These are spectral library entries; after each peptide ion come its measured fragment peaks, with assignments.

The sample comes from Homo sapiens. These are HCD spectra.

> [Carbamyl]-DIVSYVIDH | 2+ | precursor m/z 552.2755
- 102.141  6
- 103.812  6
- 105.415  6
- 106.341  6
- 110.072  25 "imm(H)"
- 112.332  6
- 113.971  6
- 117.749  6
- 119.078  5
- 120.082  7
- 131.046  13 "a1"
- 131.217  7
- 135.650  8
- 136.077  23 "imm(Y)"
- 137.811  7
- 139.926  5
- 156.078  90 "y1"
- 159.041  18 "b1"
- 160.235  6
- 164.490  7
- 166.699  10
- 167.788  7
- 169.135  7
- 175.309  5
- 182.058  6
- 182.353  6
- 185.165  16 "internal IV-CO"
- 187.108  9 "internal VS"
- 187.145  9
- 201.023  6
- 201.124  33 "internal ID-CO"
- 213.160  10 "internal IV"
- 223.109  26 "internal SY-CO"
- 229.120  18 "internal ID"
- 235.145  9 "internal YV-CO"
- 242.621  6
- 244.131  23 "a2"
- 246.216  6
- 251.104  50 "internal SY"
- 253.094  33 "y2-H2O"
- 258.437  7
- 263.140  9 "internal YV"
- 271.105  100 "y2"
- 272.125  94 "b2"
- 282.180  8
- 329.286  7
- 332.162  18 "internal VSY-H2O"
- 350.173  49 "internal VSY"
- 356.263  6
- 366.178  15 "y3-H2O"
- 371.194  13 "b3"
- 384.190  58 "y3"
- 421.245  11
- 483.259  28 "y4"
- 484.516  7
- 496.067  7
- 538.988  6
- 588.268  9
- 635.977  6
- 646.320  18 "y5"
- 733.356  49 "y6"
- 817.806  7
- 832.424  14 "y7"
- 870.069  8
- 1051.577  8
- 1064.497  7
Estimated confidence: secure

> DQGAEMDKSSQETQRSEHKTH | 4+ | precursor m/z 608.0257
- 181.061  4
- 184.072  4
- 186.076  2
- 199.071  2
- 201.087  2 "internal AE"
- 204.086  2
- 209.056  6
- 210.040  3
- 216.098  4 "a2"
- 226.083  7 "b2-H2O"
- 226.119  2
- 227.066  16 "b2-NH3"
- 239.114  6 "y2-H2O"
- 240.135  2
- 244.093  28 "b2"
- 244.131  2 "internal DK"
- 257.124  17 "y2"
- 258.108  7 "internal QE"
- 266.078  3
- 284.088  6 "b3-NH3"
- 301.115  14 "b3"
- 355.125  2 "b4-NH3"
- 369.140  2
- 372.152  2 "b4"
- 385.220  3 "y3"
- 504.177  2
- 522.278  3 "y4"
- 561.613  6 "y14^3+"
- 562.285  7 "y9^2+"
- 574.768  3
- 575.014  6
- 575.266  5
- 575.757  2
- 580.003  2
- 584.508  4
- 584.755  4
- 585.008  4
- 590.751  2
- 594.287  2
- 594.765  2
- 595.010  4
- 595.263  3
- 598.751  4
- 599.258  14
- 599.517  12
- 599.943  6
- 600.286  7
- 626.805  6 "y10^2+"
- 637.633  2
- 637.963  3
- 643.636  20 "y16^3+"
- 649.808  2
- 674.645  3
- 677.645  2
- 680.646  14
- 683.647  4
- 686.649  19 "y17^3+"
- 690.834  4 "y11^2+"
- 698.649  2
- 700.331  2
- 704.317  3
- 710.329  12 "y18^3+"
- 713.998  3
- 714.342  3
- 714.662  3
- 717.331  2
- 717.659  4
- 723.332  14
- 729.335  100 "y19^3+"
- 734.353  8 "y12^2+"
- 760.345  4
- 766.348  10
- 768.862  4 "y13-H2O^2+"
- 771.370  3
- 777.867  19 "y13^2+"
- 829.304  2
- 832.875  3
- 836.890  2
- 841.913  9 "y14^2+"
- 887.411  3
- 887.909  3
- 890.924  3
- 892.412  3
- 899.429  11 "y15^2+"
- 901.400  7
- 936.932  2
- 951.936  3
- 956.441  2 "y16-NH3^2+"
- 956.938  3 "y16-NH3^2+ 13C"
- 957.417  2
- 964.951  5 "y16^2+"
- 965.442  19
- 984.944  3
- 993.959  3
- 997.956  6
- 1006.961  2
- 1015.966  6
- 1020.960  2 "y17-NH3^2+"
- 1029.464  2 "y17^2+"
- 1298.611  2
Estimated confidence: secure

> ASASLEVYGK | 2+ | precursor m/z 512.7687
- 101.071  5
- 102.055  11 "imm(E)"
- 104.053  4
- 105.066  8
- 110.072  21
- 113.071  21
- 120.081  24
- 129.102  34 "y1-H2O"
- 130.065  7
- 130.086  15 "y1-NH3"
- 131.082  100 "a2"
- 136.076  33 "imm(Y)"
- 141.066  28 "b2-H2O"
- 141.102  5
- 143.118  5
- 145.097  7
- 147.113  27 "y1"
- 155.118  2
- 159.077  91 "b2"
- 159.092  11
- 167.082  17
- 173.092  4
- 173.128  21 "internal SL-CO"
- 175.119  12
- 181.061  6
- 183.113  5 "internal SL-H2O"
- 184.108  4
- 186.124  9 "y2-H2O"
- 187.108  12 "y2-NH3"
- 187.144  4
- 195.046  9
- 199.181  10
- 201.086  2
- 201.124  20 "internal SL"
- 204.134  54 "y2"
- 212.103  44 "b3-H2O"
- 215.139  5 "internal LE-CO"
- 216.098  5
- 217.082  2
- 228.098  7 "internal SAS-H2O"
- 229.118  6 "internal EV"
- 230.077  9
- 230.113  5 "b3"
- 235.144  5
- 242.150  2
- 243.134  11 "internal LE"
- 244.166  2
- 246.109  8 "internal SAS"
- 251.122  5
- 251.150  2
- 254.150  9
- 258.145  5
- 272.124  5
- 299.135  10 "b4-H2O"
- 317.146  9 "b4"
- 330.166  15 "internal SLE"
- 341.183  6
- 342.203  8 "internal LEV"
- 349.187  2 "y3-H2O"
- 367.198  83 "y3"
- 369.176  3
- 372.697  4
- 401.204  14 "internal ASLE"
- 404.193  3
- 404.695  5
- 405.195  5
- 415.700  2
- 429.235  12 "internal SLEV"
- 430.232  2 "b5"
- 446.724  4
- 466.266  40 "y4"
- 468.245  2 "y9-H2O^2+"
- 470.224  5
- 488.236  2
- 492.283  2
- 500.271  6
- 503.294  2
- 564.300  2
- 569.293  2
- 577.299  10 "y5-H2O"
- 589.352  2
- 595.309  61 "y5"
- 607.358  2
- 618.302  3
- 680.282  2
- 681.286  8
- 708.394  52 "y6"
- 743.384  2
- 744.386  10
- 746.367  4
- 777.415  5 "y7-H2O"
- 795.425  99 "y7"
- 798.317  9
- 808.384  6
- 848.452  2 "y8-H2O"
- 866.462  69 "y8"
- 911.400  2
- 935.485  6 "y9-H2O"
- 953.496  20 "y9"
- 963.477  4
Estimated confidence: secure

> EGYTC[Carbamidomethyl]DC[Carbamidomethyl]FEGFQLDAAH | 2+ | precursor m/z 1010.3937
- 110.071  35 "imm(H)"
- 119.081  10
- 120.080  19 "imm(F)"
- 126.054  9
- 129.102  7
- 136.075  82 "imm(Y)"
- 138.054  25
- 141.018  5
- 144.065  5
- 147.076  9
- 156.076  94 "y1"
- 168.065  10
- 169.061  5 "b2-H2O"
- 175.118  7
- 186.075  9
- 187.070  21 "b2"
- 204.086  32
- 213.085  6
- 214.070  8
- 227.113  24 "y2"
- 233.126  5
- 237.122  8 "internal YT-CO"
- 244.128  28
- 261.122  5
- 262.084  6 "internal TC[Carbamidomethyl]"
- 265.117  9 "internal YT"
- 274.090  20
- 276.064  7 "internal C[Carbamidomethyl]D"
- 298.149  36 "y3"
- 304.128  8
- 331.161  6
- 332.123  8 "b3-H2O"
- 332.162  7
- 350.133  17 "b3"
- 360.153  5
- 362.107  21
- 366.138  20
- 377.110  17 "internal TC[Carbamidomethyl]D"
- 389.180  16
- 413.176  59 "y4"
- 415.159  19
- 432.187  9
- 433.169  36 "b4-H2O"
- 436.094  17 "internal C[Carbamidomethyl]DC[Carbamidomethyl]"
- 450.196  6
- 451.181  18 "b4"
- 477.229  21
- 484.181  7
- 526.260  51 "y5"
- 554.326  5
- 575.190  6
- 593.201  17 "b5-H2O"
- 611.210  7 "b5"
- 636.310  5 "y6-H2O"
- 637.292  19 "y6-NH3"
- 654.317  58 "y6"
- 703.334  7
- 707.245  5
- 708.224  9 "b6-H2O"
- 708.334  37
- 720.320  5
- 724.431  8
- 726.243  7 "b6"
- 727.237  7
- 737.343  85
- 766.362  5
- 777.249  7
- 801.382  22 "y7"
- 827.316  6 "y14-NH3^2+"
- 829.179  5
- 835.830  23 "y14^2+"
- 841.375  6 "y8-NH3"
- 858.406  100 "y8"
- 865.400  18
- 868.261  10 "b7-H2O"
- 924.317  6
- 926.334  5
- 966.449  6
- 969.438  6 "y9-H2O"
- 970.427  7 "y9-NH3"
- 987.450  49 "y9"
- 989.635  6
- 1001.377  9 "prec-H2O^2+"
- 1001.887  33 "prec-NH3^2+"
- 1033.338  8 "b8"
- 1134.521  33 "y10"
- 1144.368  8 "b9-H2O"
- 1162.373  9 "b9"
- 1219.398  8 "b10"
- 1266.578  9
- 1268.106  5
- 1284.591  41
- 1291.951  6
- 1294.547  29 "y11"
- 1297.563  24
- 1313.591  28
- 1409.568  30 "y12"
- 1495.527  6
- 1569.602  22 "y13"
- 1671.631  6
Estimated confidence: secure

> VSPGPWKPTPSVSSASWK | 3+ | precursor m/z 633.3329
- 136.076  42
- 141.102  6
- 147.113  16 "y1"
- 155.081  34
- 159.092  38 "imm(W)"
- 159.113  100 "a2"
- 175.119  23
- 185.092  13
- 186.124  35
- 187.088  7
- 187.108  43 "b2"
- 199.107  13
- 211.181  18
- 214.119  30
- 226.155  7
- 233.092  14
- 239.175  26
- 244.165  41
- 249.160  12
- 250.118  18
- 256.145  15
- 284.138  26
- 310.213  32
- 313.189  27
- 327.201  13 "internal KPT"
- 333.192  16 "y2"
- 356.192  17
- 361.150  50
- 381.251  22
- 386.214  33
- 410.219  24
- 412.233  17 "internal PWK"
- 420.224  7 "y3"
- 438.211  21 "internal PGPW"
- 452.287  12
- 454.302  7
- 465.745  7
- 471.697  21
- 474.744  42 "y9^2+"
- 485.695  28
- 500.259  13
- 508.217  7
- 519.940  26
- 520.278  28
- 542.236  13
- 558.325  7
- 563.331  45
- 565.295  7
- 565.625  22
- 566.308  40 "internal PGPWK"
- 568.755  20
- 571.299  76 "y16^3+"
- 578.288  18 "y5"
- 601.254  7
- 624.305  14
- 638.342  14
- 665.324  71 "y6"
- 667.342  16
- 670.365  39
- 702.297  30
- 744.408  22
- 746.399  7
- 755.345  23
- 757.393  58
- 760.359  25
- 761.495  30
- 764.396  35 "y7"
- 774.379  43
- 779.407  20 "y14^2+"
- 779.906  25 "y14^2+ 13C"
- 789.412  7
- 790.420  13
- 798.911  13 "y15-H2O^2+"
- 799.399  6 "y15-NH3^2+"
- 807.918  40 "y15^2+"
- 815.447  34
- 816.428  18
- 830.917  6
- 831.426  7
- 833.327  6
- 842.379  45
- 847.912  12
- 851.435  26
- 856.433  54
- 864.440  16
- 873.440  7
- 886.419  34
- 899.959  7 "y17^2+"
- 904.463  29
- 948.477  52 "y9"
- 952.448  7
- 955.466  36
- 957.459  24
- 970.381  13
- 1028.493  32
- 1029.515  18
- 1054.533  31
- 1146.578  79 "y11"
- 1226.653  16
- 1227.635  10
Estimated confidence: secure